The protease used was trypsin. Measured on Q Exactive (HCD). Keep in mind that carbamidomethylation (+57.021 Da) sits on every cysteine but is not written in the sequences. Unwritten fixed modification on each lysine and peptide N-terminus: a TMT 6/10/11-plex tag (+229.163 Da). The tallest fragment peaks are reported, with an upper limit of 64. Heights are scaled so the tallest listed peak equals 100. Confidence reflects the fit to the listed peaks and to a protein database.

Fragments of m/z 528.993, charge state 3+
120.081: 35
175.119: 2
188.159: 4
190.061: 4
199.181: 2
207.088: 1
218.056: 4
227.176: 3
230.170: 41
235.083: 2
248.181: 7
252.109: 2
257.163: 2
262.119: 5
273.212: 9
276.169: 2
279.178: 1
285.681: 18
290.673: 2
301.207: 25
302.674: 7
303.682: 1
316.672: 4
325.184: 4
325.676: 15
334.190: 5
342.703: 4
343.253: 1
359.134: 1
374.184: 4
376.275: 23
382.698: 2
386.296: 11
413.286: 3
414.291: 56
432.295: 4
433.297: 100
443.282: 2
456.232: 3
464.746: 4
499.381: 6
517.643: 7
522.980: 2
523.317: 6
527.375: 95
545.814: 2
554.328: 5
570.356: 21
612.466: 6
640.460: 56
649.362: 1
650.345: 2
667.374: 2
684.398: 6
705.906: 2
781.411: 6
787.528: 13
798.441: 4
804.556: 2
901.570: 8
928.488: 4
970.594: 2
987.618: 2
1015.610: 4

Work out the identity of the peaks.
376.275 = y1, 433.297 = y2, 570.356 = y3, 285.681 = y3^2, 684.398 = y4, 342.703 = y4^2, 798.441 = y5, 301.207 = b1, 414.291 = b2, 527.375 = b3, 640.460 = b4, 787.528 = b5, 901.570 = b6, 1015.610 = b7, 667.374 = y4-NH3, 334.190 = y4-NH3^2, 781.411 = y5-NH3, 928.488 = y6-NH3, 464.746 = y6-NH3^2, 273.212 = a1, 386.296 = a2, 499.381 = a3, 612.466 = a4, 987.618 = a7, 523.317 = precursor-NH3^3, 199.181 = internal IL-CO, 227.176 = internal IL, 252.109 = internal NH, 262.119 = internal FN, 120.081 = imm. F, 230.170 = cleaved tag

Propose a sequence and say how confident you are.
AILIFNNHGK (almost certain, 99%)

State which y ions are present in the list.
y1, y2, y3, y4 and y5.